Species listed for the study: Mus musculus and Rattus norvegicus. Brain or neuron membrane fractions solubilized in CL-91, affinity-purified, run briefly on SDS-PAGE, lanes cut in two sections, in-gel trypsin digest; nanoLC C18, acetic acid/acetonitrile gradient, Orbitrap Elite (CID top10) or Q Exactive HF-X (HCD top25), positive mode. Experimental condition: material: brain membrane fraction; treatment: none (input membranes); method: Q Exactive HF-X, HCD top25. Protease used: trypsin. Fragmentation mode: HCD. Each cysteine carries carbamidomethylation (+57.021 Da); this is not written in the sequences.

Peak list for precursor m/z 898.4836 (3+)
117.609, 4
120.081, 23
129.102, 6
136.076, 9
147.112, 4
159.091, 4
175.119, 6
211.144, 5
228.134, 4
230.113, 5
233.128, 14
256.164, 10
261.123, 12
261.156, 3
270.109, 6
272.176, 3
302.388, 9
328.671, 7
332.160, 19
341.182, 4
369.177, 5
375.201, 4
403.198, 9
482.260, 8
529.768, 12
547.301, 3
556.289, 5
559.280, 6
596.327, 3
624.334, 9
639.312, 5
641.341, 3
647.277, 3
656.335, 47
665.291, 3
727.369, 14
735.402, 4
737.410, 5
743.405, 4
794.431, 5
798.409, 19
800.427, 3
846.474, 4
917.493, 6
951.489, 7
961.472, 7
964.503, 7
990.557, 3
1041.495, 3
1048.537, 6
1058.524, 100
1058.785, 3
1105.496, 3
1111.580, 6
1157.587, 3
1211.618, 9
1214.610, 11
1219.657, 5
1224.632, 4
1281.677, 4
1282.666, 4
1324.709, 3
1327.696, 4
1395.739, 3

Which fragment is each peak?
120.081 immonium F | 136.076 immonium Y | 175.119 y1+ | 211.144 internal-LP | 230.113 internal-TQ | 233.128 internal-PY-CO | 256.164 b3+ | 261.123 internal-PY | 261.156 internal-FL | 270.109 internal-PGD | 328.671 y6++ | 332.160 internal-PYA | 369.177 internal-PGDV | 403.198 internal-PYAA | 482.260 internal-PGDVL | 529.768 y10++ | 559.280 y5+ | 624.334 b7+ | 639.312 y6-NH3+ | 656.335 y6+ | 727.369 y7+ | 737.410 b8+ | 794.431 b9+ | 798.409 y8+ | 961.472 y9+ | 990.557 b11+ | 1041.495 y10-NH3+ | 1058.524 y10+ | 1157.587 y11+ | 1214.610 y12+ | 1219.657 b13+ | 1327.696 y13+

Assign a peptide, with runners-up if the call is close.
AALPGDVLGPVTQFLGVPYAAPPTGER
Assignment confidence: 99%
Other contenders: nothing close
Likely co-fragmented peptide: GAVSSALYMAWLEALSK, charge 2, m/z 898.97; its peaks: 147.112 y1+ | 228.134 b3+ | 547.301 y5+ | 846.474 y7+ | 917.493 y8+ | 1048.537 y9+ | 1211.618 y10+ | 1324.709 y11+ | 1395.739 y12+